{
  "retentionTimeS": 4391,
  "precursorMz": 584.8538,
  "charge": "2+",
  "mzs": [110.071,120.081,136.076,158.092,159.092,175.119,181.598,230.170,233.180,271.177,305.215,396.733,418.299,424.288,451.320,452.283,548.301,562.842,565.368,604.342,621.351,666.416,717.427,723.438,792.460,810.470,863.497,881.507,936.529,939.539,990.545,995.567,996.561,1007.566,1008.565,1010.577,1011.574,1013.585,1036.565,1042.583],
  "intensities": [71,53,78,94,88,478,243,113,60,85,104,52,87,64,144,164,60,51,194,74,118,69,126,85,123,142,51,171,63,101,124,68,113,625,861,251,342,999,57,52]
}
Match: [TMTpro]-FLTGSALR [99%]
Modified residues: a TMTpro tag on the N-terminus; Calculated mass: 1167.6936 Da; Error: -0.5 ppm; Cleavages seen: 7 of 7; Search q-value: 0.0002; Source protein: Probable imidazolonepropionase (Amdhd1, Q9DBA8); Position in protein: 25-32; Residues whose order the peaks leave open: none
Peak labels:
- 120.081: Imm-F
- 158.092: y1-NH3
- 175.119: y1
- 271.177: y2-NH3
- 305.215: tag ion
- 424.288: a1
- 452.283: b1
- 565.368: b2
- 604.342: y6
- 666.416: b3
- 717.427: y7
- 723.438: b4
- 792.460: b5-H2O
- 810.470: b5
- 863.497: b6-H2O
- 881.507: b6

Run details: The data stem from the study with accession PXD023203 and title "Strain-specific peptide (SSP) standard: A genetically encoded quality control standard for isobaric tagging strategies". Sample origin: Mus musculus. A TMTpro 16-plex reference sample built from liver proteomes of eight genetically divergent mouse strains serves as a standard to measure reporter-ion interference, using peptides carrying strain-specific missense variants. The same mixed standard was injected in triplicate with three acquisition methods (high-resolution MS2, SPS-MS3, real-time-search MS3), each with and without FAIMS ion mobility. The sample: material: liver; mixed channels: liver from 8 mouse strains (129S1/SvImJ, A/J, C57BL/6J, CAST/EiJ, NOD/ShiLtJ, NZO/HlLtJ, PWK/PhJ, WSB/EiJ). The protein sample was treated with trypsin for digestion. Setup: Orbitrap Eclipse, HCD.